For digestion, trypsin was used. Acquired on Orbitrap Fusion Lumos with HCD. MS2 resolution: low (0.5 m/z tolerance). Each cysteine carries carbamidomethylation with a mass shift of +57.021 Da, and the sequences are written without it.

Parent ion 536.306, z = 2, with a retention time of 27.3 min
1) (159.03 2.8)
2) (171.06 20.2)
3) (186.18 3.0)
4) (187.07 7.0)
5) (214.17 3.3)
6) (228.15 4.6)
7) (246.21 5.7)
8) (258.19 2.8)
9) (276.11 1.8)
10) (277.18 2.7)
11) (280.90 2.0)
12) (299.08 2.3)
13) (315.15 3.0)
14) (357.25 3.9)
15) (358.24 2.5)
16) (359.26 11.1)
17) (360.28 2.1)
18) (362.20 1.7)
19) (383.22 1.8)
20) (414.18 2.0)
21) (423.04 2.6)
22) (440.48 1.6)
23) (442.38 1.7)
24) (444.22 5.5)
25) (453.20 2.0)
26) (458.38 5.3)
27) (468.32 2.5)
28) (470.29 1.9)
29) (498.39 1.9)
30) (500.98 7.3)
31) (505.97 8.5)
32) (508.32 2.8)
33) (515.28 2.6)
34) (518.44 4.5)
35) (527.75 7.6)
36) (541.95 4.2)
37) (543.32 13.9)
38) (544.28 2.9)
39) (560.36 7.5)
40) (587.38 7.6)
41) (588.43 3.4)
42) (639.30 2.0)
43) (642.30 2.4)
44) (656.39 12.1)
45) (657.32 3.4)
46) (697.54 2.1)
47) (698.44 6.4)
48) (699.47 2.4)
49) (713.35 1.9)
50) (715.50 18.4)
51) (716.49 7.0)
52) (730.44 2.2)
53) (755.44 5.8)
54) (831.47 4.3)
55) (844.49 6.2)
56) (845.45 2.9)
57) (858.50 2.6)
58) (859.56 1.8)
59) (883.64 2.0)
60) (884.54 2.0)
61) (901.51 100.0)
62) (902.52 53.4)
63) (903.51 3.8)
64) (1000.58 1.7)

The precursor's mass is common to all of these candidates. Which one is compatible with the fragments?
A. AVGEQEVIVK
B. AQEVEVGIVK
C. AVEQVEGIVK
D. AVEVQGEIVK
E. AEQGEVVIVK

AVGEQEVIVK, listed as A. b and y ions that find a matching peak: 15 for A, 8 for B, 9 for C, 8 for D and 7 for E.

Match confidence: confident
Fragment annotation: 171.06: b(2), 246.21: y(2), 357.25: b(4), 359.26: y(3), 360.28: y(3) isotope, 458.38: y(4), 468.32: b(5)-NH3, 587.38: y(5), 588.43: y(5) isotope, 698.44: y(6)-NH3, 699.47: y(6)-NH3 isotope, 713.35: b(7), 715.50: y(6), 716.49: y(6) isotope, 844.49: y(7), 845.45: y(7) isotope, 901.51: y(8), 902.52: y(8) isotope